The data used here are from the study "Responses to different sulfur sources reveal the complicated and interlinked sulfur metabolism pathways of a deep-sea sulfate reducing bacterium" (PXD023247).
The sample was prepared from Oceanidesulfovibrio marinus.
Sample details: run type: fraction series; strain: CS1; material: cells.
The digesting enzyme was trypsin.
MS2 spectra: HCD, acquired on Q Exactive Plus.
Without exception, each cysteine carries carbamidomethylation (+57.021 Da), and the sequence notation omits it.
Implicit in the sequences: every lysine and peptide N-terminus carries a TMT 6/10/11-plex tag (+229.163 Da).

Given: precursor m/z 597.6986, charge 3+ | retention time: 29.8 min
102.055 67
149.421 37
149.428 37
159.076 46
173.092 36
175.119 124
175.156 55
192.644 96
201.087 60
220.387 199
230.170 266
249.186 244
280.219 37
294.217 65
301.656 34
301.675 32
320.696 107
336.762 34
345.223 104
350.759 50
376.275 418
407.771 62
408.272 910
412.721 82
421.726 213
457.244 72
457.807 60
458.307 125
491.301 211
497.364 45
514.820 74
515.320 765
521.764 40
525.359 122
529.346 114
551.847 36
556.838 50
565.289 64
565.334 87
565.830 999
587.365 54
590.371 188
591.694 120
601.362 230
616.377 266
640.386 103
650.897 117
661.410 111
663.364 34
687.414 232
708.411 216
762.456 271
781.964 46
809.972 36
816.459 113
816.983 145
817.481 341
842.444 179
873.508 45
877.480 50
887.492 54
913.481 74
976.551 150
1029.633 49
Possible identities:
  KLDVDTAVDK - 0.99
Molecular formula: C71[13C]12H142N15[15N]3O24 | Calculated mass: 1790.0758 Da | Error: -1.0 ppm | Intensity explained: 46% | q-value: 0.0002 | Observed mass: 1790.074 Da
Peaks accounted for: {"y1": 376.275, "y2": 491.301, "y3": 590.371, "y4": 661.410, "y5": 762.456, "y6": 877.480, "y7": 976.551, "b1++": 294.217, "b2++": 350.759, "b3++": 408.272, "b4++": 457.807, "b5": 1029.633, "b5++": 515.320, "b7++": 601.362, "b8++": 650.897, "b9++": 708.411, "b6-H2O++": 556.838, "precursor-H2O+++": 591.694, "internal TA": 173.092, "whole tag": 230.170}